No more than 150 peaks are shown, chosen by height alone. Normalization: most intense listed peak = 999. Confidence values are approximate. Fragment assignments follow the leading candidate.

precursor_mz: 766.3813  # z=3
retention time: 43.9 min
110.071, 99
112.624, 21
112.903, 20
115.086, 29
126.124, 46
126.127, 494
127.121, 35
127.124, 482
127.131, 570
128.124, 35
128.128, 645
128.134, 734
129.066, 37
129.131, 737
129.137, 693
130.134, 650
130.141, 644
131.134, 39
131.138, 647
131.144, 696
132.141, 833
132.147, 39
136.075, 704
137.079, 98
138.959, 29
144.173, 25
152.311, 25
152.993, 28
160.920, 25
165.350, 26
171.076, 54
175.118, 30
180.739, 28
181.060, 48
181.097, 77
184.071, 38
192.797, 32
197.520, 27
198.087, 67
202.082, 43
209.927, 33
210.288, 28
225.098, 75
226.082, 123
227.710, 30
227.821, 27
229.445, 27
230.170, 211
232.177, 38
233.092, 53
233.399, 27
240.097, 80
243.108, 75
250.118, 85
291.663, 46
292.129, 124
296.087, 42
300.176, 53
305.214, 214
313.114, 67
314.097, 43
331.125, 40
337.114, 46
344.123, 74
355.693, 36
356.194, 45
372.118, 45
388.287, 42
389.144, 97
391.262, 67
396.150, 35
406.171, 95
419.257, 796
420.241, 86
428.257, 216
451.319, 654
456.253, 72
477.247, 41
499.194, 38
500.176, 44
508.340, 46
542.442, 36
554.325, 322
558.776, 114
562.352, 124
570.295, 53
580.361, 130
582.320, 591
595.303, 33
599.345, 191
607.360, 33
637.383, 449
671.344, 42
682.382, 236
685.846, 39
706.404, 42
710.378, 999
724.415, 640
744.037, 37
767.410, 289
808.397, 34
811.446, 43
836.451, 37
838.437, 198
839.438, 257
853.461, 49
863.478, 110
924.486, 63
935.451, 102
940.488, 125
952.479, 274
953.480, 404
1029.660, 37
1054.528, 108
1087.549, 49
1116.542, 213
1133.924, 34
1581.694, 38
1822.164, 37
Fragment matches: 451.32 y1, 580.36 y2, 637.38 y3, 724.42 y4, 853.46 y5, 940.49 y6, 1054.53 y7, 419.26 b1, 582.32 b2, 710.38 b3, 838.44 b4, 952.48 b5, 562.35 y2-H2O, 706.40 y4-H2O, 935.45 b5-NH3, 391.26 a1, 554.33 a2, 682.38 a3, 924.49 a5, 184.07 NS-H2O internal, 202.08 NS internal, 243.11 QN internal, 292.13 YQ internal, 313.11 NSE-H2O internal, 331.13 NSE internal, 406.17 QNY internal, 136.08 imm(Y), 305.21 cleaved tag, 126.12 tag reporter, 126.13 tag reporter, 127.12 tag reporter, 127.12 tag reporter, 127.13 tag reporter, 128.12 tag reporter, 128.13 tag reporter, 128.13 tag reporter, 129.13 tag reporter, 129.14 tag reporter, 130.13 tag reporter, 130.14 tag reporter, 131.13 tag reporter, 131.14 tag reporter, 131.14 tag reporter, 132.14 tag reporter, 132.15 tag reporter, 137.08 imm(Y) isotope
Sequence: (tmtpro)-NYQQNYQNSESGEK(tmtpro), probability 99%
Formula: C85[13C]14H151N23[15N]4O35; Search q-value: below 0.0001; Protein: Y-box-binding protein 1 (Ybx1, P62960); Protein positions: 155-168; Species: Mus musculus; Residues whose order the peaks leave open: Y6-Q7

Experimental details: Sample origin: Mus musculus. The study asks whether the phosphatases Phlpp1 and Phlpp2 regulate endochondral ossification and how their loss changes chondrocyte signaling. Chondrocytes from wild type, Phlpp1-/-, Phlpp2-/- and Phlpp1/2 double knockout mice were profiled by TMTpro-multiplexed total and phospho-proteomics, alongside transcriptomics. Sample conditions: material: chondrocytes; extract: total protein (unenriched); fraction: 09. Cleavage enzyme: trypsin. What were the spectra measured on? Orbitrap Fusion Lumos.